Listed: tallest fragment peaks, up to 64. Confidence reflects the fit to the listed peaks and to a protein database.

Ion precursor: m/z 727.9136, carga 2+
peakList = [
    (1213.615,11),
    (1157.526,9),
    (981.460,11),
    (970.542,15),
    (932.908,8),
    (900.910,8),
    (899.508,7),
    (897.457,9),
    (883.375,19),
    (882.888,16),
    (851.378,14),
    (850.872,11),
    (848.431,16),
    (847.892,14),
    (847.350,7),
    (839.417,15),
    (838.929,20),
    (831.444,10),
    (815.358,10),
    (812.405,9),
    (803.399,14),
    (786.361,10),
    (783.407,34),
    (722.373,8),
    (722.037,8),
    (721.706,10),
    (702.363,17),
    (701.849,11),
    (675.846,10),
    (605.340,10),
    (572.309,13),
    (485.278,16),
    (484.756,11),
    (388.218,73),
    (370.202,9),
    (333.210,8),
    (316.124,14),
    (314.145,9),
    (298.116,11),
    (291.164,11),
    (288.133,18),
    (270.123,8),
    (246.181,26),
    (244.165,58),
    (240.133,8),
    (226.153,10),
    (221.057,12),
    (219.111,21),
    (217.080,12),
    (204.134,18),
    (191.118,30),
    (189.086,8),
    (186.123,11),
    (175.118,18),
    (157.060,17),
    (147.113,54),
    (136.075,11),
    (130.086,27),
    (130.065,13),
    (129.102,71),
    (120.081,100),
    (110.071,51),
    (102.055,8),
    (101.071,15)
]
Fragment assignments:
  147.113 y1
  244.165 y2
  899.508 y8
  970.542 y9
  485.278 b4
  129.102 y1-H2O
  130.086 y1-NH3
  226.153 y2-H2O
  605.340 y11-NH3++
  839.417 b8-H2O
  101.071 Imm-Q
Rank 1: IDQKAVDSQILPK
Confidence: good, 90%
Other candidates: none found
Modified residues: none | Formula: C64H111N17O21 | Share of listed intensity explained: 25% | Cleavages seen: 4 of 12 | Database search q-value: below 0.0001 | Protein: Large ribosomal subunit protein eL6 (RPL6, Q02878) | Location: 248-260 | Species: Homo sapiens | Observed mass: 1453.813 Da | Order not fixed by the main ion series: I1-K4, V6-L11

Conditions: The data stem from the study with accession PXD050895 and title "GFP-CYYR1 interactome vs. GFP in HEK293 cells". The sample material stems from Homo sapiens. Conditions of this sample: strain: HEK293; material: cell lysate; extract: GFP-Trap affinity pull-down. Proteins were subjected to digestion with trypsin. The peptide ions were fragmented by HCD; the mass spectrometer was Q Exactive HF-X.